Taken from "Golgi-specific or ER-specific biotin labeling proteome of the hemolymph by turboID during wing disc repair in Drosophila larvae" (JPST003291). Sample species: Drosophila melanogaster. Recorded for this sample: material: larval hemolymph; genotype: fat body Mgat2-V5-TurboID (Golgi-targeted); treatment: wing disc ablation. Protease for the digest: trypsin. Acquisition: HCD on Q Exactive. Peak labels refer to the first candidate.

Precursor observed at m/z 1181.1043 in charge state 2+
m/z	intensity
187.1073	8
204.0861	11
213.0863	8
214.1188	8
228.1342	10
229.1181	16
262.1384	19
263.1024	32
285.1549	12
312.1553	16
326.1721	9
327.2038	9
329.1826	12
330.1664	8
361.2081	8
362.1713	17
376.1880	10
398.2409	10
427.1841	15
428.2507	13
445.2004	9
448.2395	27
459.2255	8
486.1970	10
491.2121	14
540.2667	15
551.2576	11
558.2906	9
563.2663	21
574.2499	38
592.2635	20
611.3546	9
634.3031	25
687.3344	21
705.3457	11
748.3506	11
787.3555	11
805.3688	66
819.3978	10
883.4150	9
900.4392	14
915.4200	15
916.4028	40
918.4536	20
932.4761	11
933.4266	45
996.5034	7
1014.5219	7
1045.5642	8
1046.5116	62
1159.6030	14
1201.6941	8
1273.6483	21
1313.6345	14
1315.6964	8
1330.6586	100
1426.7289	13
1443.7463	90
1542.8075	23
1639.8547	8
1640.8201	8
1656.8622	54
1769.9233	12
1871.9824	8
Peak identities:
  262.1384 y2 +DK
  361.2081 y3 +V
  448.2395 y4 +S
  563.2663 y5 +D
  634.3031 y6 +A
  748.3506 y7 +N
  805.3688 y8 +G
  933.4266 y9 +Q
  1046.5116 y10 +I
  1159.6030 y11 +I
  1273.6483 y12 +N
  1330.6586 y13 +G
  1443.7463 y14 +L
  1542.8075 y15 +V
  1656.8622 y16 +N
  1769.9233 y17 +I
  263.1024 b2 +FD
  362.1713 b3 +V
  491.2121 b4 +E
  592.2635 b5 +T
  705.3457 b6 +I
  819.3978 b7 +N
  918.4536 b8 +V
  1315.6964 b12
  787.3555 y8-H2O
  915.4200 y9-H2O
  916.4028 y9-NH3
  1313.6345 y13-NH3
  1426.7289 y14-NH3
  1639.8547 y16-NH3
  574.2499 b5-H2O
  687.3344 b6-H2O
  900.4392 b8-H2O
  1014.5219 b9-NH3
  187.1073 internal SV
  214.1188 internal NV
  228.1342 internal IN
  229.1181 internal VE
  285.1549 internal LGN
  312.1553 internal VET-H2O
  327.2038 internal INV
  329.1826 internal TIN
  330.1664 internal VET
  398.2409 internal LGNI
  428.2507 internal TINV
Top hit: FDVETINVLGNIIQGNADSVDK
Chance of being right: 99%
Mods: none
Intensity explained: 85%
Bond coverage: 19 of 21
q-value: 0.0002
Protein: Larval serum protein 2 (Lsp2, Q24388)
Species: Drosophila melanogaster
Measured neutral mass: 2360.194 Da